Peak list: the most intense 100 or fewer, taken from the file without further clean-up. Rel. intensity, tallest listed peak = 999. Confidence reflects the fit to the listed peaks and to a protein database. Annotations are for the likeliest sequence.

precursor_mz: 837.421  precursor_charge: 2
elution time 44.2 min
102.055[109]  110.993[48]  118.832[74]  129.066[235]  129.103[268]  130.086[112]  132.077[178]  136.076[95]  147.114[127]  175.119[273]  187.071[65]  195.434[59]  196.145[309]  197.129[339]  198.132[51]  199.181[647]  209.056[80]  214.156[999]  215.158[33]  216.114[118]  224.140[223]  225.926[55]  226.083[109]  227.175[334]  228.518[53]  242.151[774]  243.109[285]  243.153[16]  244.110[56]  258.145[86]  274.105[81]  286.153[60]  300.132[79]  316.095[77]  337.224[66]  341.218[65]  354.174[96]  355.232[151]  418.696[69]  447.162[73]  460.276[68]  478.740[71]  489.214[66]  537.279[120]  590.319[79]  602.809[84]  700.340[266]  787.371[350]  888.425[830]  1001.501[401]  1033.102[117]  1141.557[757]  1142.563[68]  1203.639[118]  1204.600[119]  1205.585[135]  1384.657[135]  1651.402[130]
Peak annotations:
136.076  immonium Y
175.119  y1
199.181  a2
227.175  b2
286.153  y2-NH3
300.132  NQG internal
341.218  b3
447.162  NQGM(ox) internal
537.279  y4
700.340  y5
787.371  y6
888.425  y7
1001.501  y8
1141.557  y10-CH4SO
1142.563  y10-CH4SO isotope
ID: LINQGM(ox)ITSYAYQR
Conf.: 0.99
Other possibilities: n/a
Chemical formula: C73H116N20O23S
Bond coverage: 8 of 13
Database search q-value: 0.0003
Protein: Leucine--tRNA ligase (leuS, A0AAE6M7K1)
Precursor neutral mass: 1672.827 Da
Order not fixed by the main ion series: Q4-M6, A11-Q13

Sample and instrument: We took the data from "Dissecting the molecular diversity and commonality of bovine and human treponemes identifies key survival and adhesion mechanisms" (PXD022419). Conditions of this sample: material: cell pellet. Protease: trypsin. Acquisition instrument: Q Exactive.